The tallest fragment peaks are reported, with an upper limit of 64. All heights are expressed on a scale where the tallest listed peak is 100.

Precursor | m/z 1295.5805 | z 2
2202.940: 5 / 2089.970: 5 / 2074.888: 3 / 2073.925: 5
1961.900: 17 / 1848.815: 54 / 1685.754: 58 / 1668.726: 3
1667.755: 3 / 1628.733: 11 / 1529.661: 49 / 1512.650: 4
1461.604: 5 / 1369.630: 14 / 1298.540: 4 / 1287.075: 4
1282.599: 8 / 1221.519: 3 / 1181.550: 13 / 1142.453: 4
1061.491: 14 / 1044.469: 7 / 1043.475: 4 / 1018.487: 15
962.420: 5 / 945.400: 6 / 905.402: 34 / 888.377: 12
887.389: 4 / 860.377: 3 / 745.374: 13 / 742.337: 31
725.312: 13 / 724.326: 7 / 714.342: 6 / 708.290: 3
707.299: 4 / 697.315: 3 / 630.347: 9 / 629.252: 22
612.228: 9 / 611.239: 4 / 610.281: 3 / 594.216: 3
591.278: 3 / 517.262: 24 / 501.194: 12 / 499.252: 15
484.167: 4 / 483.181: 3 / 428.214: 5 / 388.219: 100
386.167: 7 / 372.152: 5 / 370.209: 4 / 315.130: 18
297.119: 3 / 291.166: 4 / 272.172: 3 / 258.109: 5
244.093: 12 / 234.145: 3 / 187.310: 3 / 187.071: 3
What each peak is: 187.071 [int GE] | 234.145 [y2] | 244.093 [b2] | 258.109 [int EQ] | 291.166 [y3] | 297.119 [b3-18] | 315.130 [b3] | 370.209 [y4-18] | 372.152 [b4] | 386.167 [int AGEQ] | 388.219 [y4] | 428.214 [int GEQI] | 483.181 [b5-18] | 484.167 [b5-17] | 499.252 [y5-18] | 501.194 [b5] | 517.262 [y5] | 611.239 [b6-18] | 612.228 [b6-17] | 629.252 [b6] | 630.347 [y6] | 714.342 [a7] | 724.326 [b7-18] | 725.312 [b7-17] | 742.337 [b7] | 745.374 [y7] | 887.389 [b8-18] | 888.377 [b8-17] | 905.402 [b8] | 945.400 [b9-17] | 962.420 [b9] | 1018.487 [y9] | 1043.475 [b10-18] | 1044.469 [b10-17] | 1061.491 [b10] | 1181.550 [y10] | 1221.519 [b11] | 1282.599 [y11] | 1287.075 [prec-17(2+)] | 1369.630 [y12] | 1529.661 [y13] | 1628.733 [y14] | 1668.726 [b15-17] | 1685.754 [b15] | 1848.815 [y16] | 1961.900 [y17] | 2089.970 [y18] | 2202.940 [b19]
Hits: {"NEAGEQIYGVC(+57.02)STYLC(+57.02)DIEPGSK": "99%"}
Mods: carbamidomethylation on C11 and carbamidomethylation on C16
Chemical formula: C109H168N28O41S2
Calculated mass: 2589.1363 Da
Bonds covered: 20 of 22
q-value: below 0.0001
Residues whose order the peaks leave open: N1-E2, S22-K23

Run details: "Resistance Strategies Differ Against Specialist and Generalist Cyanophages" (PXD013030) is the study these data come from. The proteins were cleaved with trypsin. Tandem mass spectra were obtained on Q Exactive by means of HCD fragmentation.